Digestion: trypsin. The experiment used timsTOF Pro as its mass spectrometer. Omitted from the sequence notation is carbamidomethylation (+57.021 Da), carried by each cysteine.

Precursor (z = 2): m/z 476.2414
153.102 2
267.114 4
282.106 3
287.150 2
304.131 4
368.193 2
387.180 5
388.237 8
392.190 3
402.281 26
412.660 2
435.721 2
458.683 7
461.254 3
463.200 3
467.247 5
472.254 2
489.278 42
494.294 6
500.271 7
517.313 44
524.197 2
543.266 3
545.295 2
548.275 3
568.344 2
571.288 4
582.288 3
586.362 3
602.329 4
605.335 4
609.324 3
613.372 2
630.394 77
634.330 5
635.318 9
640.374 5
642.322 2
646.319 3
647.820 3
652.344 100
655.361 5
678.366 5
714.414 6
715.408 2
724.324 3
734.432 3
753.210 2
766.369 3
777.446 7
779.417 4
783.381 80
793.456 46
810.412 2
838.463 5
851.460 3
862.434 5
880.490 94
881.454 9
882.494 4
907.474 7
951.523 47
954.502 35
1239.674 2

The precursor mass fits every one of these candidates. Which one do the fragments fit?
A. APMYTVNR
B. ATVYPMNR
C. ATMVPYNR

Choose A, APMYTVNR. Matched b and y ions by option: 6 for A, 0 for B and 1 for C.

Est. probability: 95%
Fragment assignments: 388.24 y3, 392.19 y6^2, 463.20 b4, 472.25 y4-NH3, 489.28 y4, 634.33 y5-H2O, 635.32 y5-NH3, 652.34 y5, 766.37 y6-NH3, 783.38 y6, 862.43 y7-H2O